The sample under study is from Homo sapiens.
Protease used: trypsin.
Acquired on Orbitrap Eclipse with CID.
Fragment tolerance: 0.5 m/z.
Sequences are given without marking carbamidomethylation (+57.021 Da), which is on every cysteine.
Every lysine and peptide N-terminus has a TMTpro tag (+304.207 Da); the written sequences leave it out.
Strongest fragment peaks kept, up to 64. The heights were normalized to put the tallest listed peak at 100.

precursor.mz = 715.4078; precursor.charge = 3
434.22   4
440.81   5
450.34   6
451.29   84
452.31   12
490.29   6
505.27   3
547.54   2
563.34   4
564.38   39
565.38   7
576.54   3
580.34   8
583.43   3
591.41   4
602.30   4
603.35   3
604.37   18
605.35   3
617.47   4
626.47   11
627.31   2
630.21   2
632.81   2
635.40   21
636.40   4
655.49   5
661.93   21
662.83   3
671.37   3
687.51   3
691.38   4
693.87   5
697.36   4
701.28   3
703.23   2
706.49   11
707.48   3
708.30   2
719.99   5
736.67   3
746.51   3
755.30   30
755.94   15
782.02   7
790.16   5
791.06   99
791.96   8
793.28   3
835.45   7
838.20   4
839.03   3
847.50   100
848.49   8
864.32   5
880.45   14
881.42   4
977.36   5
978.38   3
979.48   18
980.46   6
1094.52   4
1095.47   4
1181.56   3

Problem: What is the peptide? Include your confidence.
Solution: EAVLYVDSQEAALK
How sure: firm

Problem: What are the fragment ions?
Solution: 451.29 [y1] | 452.31 [y1 iso1] | 505.27 [b2] | 564.38 [y2] | 565.38 [y2 iso1] | 583.43 [y8++] | 604.37 [b3] | 605.35 [b3 iso1] | 632.81 [y9++] | 635.40 [y3] | 636.40 [y3 iso1] | 706.49 [y4] | 707.48 [y4 iso1] | 755.30 [b11++] | 791.06 [b12++] | 835.45 [y5] | 847.50 [b13++] | 880.45 [b5] | 881.42 [b5 iso1] | 979.48 [b6] | 980.46 [b6 iso1] | 1094.52 [b7] | 1181.56 [b8]

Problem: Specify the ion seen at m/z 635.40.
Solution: You are looking at y3 at m/z 635.40, which corresponds to the last 3 residues (ALK), charge 1+.